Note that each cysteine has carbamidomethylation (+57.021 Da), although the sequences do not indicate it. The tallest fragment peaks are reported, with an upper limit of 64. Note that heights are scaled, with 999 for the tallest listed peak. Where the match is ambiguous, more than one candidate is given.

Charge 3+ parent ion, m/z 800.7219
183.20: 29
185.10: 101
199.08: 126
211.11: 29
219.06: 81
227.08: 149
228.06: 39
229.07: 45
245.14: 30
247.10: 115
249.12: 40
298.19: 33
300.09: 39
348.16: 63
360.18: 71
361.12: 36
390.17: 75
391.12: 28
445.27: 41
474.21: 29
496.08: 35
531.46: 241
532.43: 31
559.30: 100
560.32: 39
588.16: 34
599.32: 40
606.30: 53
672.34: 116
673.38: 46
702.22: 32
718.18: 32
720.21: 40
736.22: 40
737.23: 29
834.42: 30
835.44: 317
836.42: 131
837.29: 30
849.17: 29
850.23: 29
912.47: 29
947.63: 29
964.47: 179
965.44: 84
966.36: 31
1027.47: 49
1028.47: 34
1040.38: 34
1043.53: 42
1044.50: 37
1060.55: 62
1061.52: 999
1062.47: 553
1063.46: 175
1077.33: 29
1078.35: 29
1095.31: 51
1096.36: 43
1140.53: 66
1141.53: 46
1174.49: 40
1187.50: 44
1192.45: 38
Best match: VFIM[Oxidation]DSCDELIPEYLNFIR[Label:13C(6)15N(4)]
Assignment confidence: 99%
Modifications: oxidation on M4 and a heavy SILAC label on R19; Molecular formula: C102[13C]6H164N20[15N]4O33S2; Share of listed intensity explained: 61%; Bond coverage: 10 of 18; Measured neutral mass: 2399.144 Da; Stretches of unproven order: V1-F2, M4-I11
Matched peaks:
  185.10 y1
  298.19 y2
  445.27 y3
  559.30 y4
  672.34 y5
  835.44 y6
  964.47 y7
  1061.52 y8
  531.46 y8++
  247.10 b2
  360.18 b3
  229.07 b2-H2O
  219.06 a2
  560.32 y4 13C
  673.38 y5 13C
  836.42 y6 13C
  965.44 y7 13C
  1062.47 y8 13C

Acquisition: Origin (species): Homo sapiens. For these measurements the instrument was Orbitrap Fusion. Low-resolution MS/MS; allow 0.5 m/z on fragment masses.